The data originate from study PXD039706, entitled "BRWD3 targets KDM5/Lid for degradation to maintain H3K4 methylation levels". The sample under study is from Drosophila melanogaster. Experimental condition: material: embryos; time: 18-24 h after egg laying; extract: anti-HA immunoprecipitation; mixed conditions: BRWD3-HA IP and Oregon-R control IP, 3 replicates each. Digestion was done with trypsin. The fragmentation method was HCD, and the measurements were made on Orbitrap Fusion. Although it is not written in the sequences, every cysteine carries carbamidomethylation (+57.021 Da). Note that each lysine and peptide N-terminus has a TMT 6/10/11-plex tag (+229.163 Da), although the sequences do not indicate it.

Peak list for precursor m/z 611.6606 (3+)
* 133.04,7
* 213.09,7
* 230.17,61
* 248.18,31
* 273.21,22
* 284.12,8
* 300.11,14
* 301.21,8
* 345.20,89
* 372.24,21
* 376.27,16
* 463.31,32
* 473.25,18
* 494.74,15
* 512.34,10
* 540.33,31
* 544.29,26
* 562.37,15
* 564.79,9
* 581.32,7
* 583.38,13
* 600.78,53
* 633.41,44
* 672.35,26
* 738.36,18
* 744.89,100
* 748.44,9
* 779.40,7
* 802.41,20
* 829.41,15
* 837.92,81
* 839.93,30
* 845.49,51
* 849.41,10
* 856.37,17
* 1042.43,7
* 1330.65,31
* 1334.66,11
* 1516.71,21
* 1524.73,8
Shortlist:
- N[+0.9840]GAAQCRPDAVSK - 0.99
Monoisotopic mass: 1831.9616 Da; Matched intensity: 57%; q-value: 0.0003; Observed mass: 1831.960 Da; Stretches of unproven order: G2-A3, C6-R7
Fragment assignments: 133.04 imm C(cam), 213.09 int(PD), 230.17 cleaved tag, 284.12 int(PDA), 345.20 b1, 376.27 y1, 463.31 y2, 473.25 b3, 494.74 b7++, 544.29 b4, 562.37 y3, 581.32 y8++, 600.78 b9++, 633.41 y4, 672.35 b5, 744.89 y12++, 748.44 y5, 845.49 y6